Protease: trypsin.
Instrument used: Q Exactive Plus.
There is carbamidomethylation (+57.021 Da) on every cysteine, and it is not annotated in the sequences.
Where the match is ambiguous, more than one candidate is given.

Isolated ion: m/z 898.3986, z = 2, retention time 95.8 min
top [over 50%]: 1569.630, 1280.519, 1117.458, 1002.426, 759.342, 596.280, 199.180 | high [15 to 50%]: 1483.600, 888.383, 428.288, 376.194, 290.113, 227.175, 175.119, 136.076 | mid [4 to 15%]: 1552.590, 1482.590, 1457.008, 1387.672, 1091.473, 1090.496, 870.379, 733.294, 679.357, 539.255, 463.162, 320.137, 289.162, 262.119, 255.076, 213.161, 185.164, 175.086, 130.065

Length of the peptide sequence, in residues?
Its length is 14 residues.

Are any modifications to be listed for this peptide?
Yes, oxidation on W4.

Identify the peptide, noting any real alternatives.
{"LISW[Oxidation]YDNEYGYSNR": 0.90}

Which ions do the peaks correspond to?
immonium Y = 136.076; y1 = 175.119; a2 = 199.180; b2 = 227.175; internal SW[Oxidation]-CO = 262.119; y2 = 289.162; internal SW[Oxidation] = 290.113; y3 = 376.194; y4 = 539.255; y5 = 596.280; y6 = 759.342; y7-H2O = 870.379; y7 = 888.383; y8 = 1002.426; y9 = 1117.458; y10 = 1280.519; y11 = 1482.590; y11+i = 1483.600; y12-NH3 = 1552.590; y12 = 1569.630

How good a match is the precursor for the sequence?
-1.3 ppm, based on a calculated m/z of 898.3997.